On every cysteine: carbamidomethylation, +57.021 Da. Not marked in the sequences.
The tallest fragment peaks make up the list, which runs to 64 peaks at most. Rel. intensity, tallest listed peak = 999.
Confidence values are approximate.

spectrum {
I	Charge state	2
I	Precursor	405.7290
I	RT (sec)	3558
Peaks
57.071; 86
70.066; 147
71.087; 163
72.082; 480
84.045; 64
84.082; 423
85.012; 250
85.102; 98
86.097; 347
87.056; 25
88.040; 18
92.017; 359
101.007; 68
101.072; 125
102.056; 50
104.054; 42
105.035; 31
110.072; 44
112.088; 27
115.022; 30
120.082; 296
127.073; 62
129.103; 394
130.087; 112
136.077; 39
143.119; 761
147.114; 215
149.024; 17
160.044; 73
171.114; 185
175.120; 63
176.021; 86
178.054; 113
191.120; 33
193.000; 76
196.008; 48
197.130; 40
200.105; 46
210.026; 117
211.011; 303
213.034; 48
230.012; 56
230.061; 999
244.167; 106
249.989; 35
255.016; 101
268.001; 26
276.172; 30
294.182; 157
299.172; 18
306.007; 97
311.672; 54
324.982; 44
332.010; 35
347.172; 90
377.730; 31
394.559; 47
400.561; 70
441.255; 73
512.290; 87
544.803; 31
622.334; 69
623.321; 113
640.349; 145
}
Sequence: AVQAFFK
Estimated confidence: very strong
PTMs: none
Calculated monoisotopic mass: 809.4436 Da
Precursor error: -0.2 ppm
Intensity explained: 44%
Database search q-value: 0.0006
Ion assignments:
- 143.12: a2
- 72.08: immonium V
- 84.08: immonium K-NH3
- 129.10: y1-H2O
- 120.08: immonium F
- 147.11: y1
- 171.11: b2
- 294.18: y2
- 640.35: y5
- 101.07: immonium Q
- 623.32: y5-NH3
- 130.09: y1-NH3
- 347.17: internal-QAF
- 512.29: y4
- 441.26: y3
- 84.05: immonium Q-NH3
- 276.17: y2-H2O
- 299.17: b3

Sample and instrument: Proteolysis: trypsin. Mass spectrometer used: Q Exactive.